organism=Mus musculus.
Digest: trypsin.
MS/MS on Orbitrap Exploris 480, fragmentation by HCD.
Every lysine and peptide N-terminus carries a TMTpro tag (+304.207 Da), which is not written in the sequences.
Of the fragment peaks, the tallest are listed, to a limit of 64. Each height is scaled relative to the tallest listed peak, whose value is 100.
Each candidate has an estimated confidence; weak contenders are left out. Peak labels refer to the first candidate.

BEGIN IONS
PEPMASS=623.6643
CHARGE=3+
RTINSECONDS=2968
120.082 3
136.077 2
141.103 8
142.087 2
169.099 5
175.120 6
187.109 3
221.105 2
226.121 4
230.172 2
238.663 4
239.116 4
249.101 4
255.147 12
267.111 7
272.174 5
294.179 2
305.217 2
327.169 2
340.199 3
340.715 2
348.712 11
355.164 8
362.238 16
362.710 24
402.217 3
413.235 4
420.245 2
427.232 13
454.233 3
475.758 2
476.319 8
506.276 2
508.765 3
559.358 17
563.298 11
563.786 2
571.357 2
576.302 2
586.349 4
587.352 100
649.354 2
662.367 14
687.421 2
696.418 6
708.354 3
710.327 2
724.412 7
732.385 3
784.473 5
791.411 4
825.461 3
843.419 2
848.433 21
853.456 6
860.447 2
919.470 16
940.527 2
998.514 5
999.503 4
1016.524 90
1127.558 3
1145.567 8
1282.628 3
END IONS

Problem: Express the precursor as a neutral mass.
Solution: 1867.971 Da, obtained as 3 × (m/z − 1.00728).

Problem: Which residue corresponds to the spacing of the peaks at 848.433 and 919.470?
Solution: With a residue mass of 71.037, alanine (A) matches the gap of 71.037.

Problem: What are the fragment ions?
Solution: 175.120: y1 | 272.174: y2 | 506.276: y4 | 563.298: y5 | 662.367: y6 | 791.411: y7 | 848.433: y8 | 919.470: y9 | 1016.524: y10 | 508.765: y10^2+ | 1145.567: y11 | 1282.628: y12 | 362.238: b1 | 587.352: b3 | 724.412: b4 | 362.710: b4^2+ | 853.456: b5 | 427.232: b5^2+ | 475.758: b6^2+ | 255.147: y2-NH3 | 402.217: y3-NH3 | 998.514: y10-H2O | 999.503: y10-NH3 | 1127.558: y11-H2O | 559.358: a3 | 696.418: a4 | 825.461: a5 | 141.103: internal PA-CO | 169.099: internal PA | 226.121: internal PQ | 239.116: internal HE-CO | 249.101: internal HE-H2O | 267.111: internal HE | 355.164: internal EPAG | 454.233: internal PAGEV | 120.082: immonium F | 305.217: cleaved tag

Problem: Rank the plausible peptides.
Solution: GPQHEPAGEVGSFPR
Posterior probability: 0.99
Other possibilities: -

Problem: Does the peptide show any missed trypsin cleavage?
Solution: No.

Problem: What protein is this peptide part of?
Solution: Cullin-9 (Cul9, Q80TT8), residues 88 to 102.